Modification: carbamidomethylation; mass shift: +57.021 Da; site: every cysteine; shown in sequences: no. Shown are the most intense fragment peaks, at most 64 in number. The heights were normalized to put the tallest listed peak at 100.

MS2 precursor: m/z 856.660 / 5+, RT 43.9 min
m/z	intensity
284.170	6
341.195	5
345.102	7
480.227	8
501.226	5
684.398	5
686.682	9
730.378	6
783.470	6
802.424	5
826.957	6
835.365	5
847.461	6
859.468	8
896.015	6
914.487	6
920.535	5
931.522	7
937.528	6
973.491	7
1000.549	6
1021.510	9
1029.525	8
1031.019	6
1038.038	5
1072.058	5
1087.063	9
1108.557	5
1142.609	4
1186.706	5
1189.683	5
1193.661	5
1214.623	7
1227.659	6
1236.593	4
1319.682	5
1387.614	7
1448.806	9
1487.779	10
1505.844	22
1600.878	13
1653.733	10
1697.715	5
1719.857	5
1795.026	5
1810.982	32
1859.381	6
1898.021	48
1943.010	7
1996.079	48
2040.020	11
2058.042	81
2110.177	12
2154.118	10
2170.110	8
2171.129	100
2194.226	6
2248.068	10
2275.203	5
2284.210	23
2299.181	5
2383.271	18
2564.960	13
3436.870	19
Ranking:
1. M[Oxidation]TDKNFLGRPVEVLLN[Ammonia-loss]DDLIVSTGFGSGLATVHVTTVVHK [very low]
2. M[Oxidation]TDKN[Ammonia-loss]FLGRPVEVLLNDDLIVSTGFGSGLATVHVTTVVHK [very low]
Measured neutral mass: 4278.264 Da
Ion assignments, taking the likeliest candidate:
m/z 2058.042: b39-H2O++
m/z 1898.021: y19
m/z 1810.982: y18
m/z 1505.844: y15
m/z 1600.878: y31++
m/z 2110.177: y21
m/z 1448.806: y14
m/z 2170.110: b19
m/z 973.491: b27+++
m/z 783.470: y7
m/z 284.170: y2
m/z 826.957: y16++
m/z 684.398: y6
m/z 920.535: y8

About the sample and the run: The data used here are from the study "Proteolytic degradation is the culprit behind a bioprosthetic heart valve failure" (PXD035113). Sample from Homo sapiens. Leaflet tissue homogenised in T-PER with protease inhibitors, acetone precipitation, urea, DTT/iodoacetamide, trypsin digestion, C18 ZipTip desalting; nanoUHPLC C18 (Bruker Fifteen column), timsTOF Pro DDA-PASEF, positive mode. Peptides were produced with trypsin as the protease.